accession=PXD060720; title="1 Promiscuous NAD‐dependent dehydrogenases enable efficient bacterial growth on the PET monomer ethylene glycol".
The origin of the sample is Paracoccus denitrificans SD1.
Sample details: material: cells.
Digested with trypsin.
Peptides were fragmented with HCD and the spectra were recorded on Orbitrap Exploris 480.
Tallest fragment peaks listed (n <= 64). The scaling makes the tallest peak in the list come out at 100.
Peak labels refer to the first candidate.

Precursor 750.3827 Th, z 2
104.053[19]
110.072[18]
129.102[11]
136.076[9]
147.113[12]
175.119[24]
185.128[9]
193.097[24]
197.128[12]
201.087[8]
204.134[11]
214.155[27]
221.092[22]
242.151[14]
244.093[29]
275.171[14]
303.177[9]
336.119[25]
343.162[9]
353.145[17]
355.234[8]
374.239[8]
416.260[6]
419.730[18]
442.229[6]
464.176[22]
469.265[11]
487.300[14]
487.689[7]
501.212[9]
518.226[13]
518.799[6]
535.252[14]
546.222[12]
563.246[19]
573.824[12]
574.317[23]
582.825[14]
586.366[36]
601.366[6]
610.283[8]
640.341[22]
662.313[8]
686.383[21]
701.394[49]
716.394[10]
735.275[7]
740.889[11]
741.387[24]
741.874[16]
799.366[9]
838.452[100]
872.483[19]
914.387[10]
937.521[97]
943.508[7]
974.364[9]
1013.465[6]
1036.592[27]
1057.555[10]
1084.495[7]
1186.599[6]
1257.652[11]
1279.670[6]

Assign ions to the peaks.
y1+ at 175.119 | y2+ at 303.177 | y3+ at 416.260 | y4+ at 487.300 | y5+ at 586.366 | y6+ at 701.394 | y7+ at 838.452 | y7++ at 419.730 | y8+ at 937.521 | y8++ at 469.265 | y9+ at 1036.592 | y9++ at 518.799 | y10++ at 582.825 | y11+ at 1279.670 | y11++ at 640.341 | b2+ at 221.092 | b3+ at 336.119 | b4+ at 464.176 | b5+ at 563.246 | b6+ at 662.313 | b7+ at 799.366 | b9+ at 1013.465 | b10+ at 1084.495 | y10-H2O++ at 573.824 | y10-NH3++ at 574.317 | b5-NH3+ at 546.222 | a2+ at 193.097 | a5+ at 535.252 | p-H2O++ at 741.387 | p-NH3++ at 741.874 | int AI at 185.128 | int DQ at 244.093 | int DQV at 343.162 | imm. H at 110.072 | imm. Y at 136.076

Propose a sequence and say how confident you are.
1) GYDQVVHDVAIQR, probability 99%
Likely co-fragmented peptide: QIAENAGVDGAVVAGK, 2+, precursor 749.90. Ions: y1+ at 147.113 | y2+ at 204.134 | b2+ at 242.151 | y3+ at 275.171 | y4+ at 374.239 | b4+ at 442.229 | y7+ at 601.366 | y8+ at 716.394 | y10+ at 872.483 | y12+ at 1057.555 | y13+ at 1186.599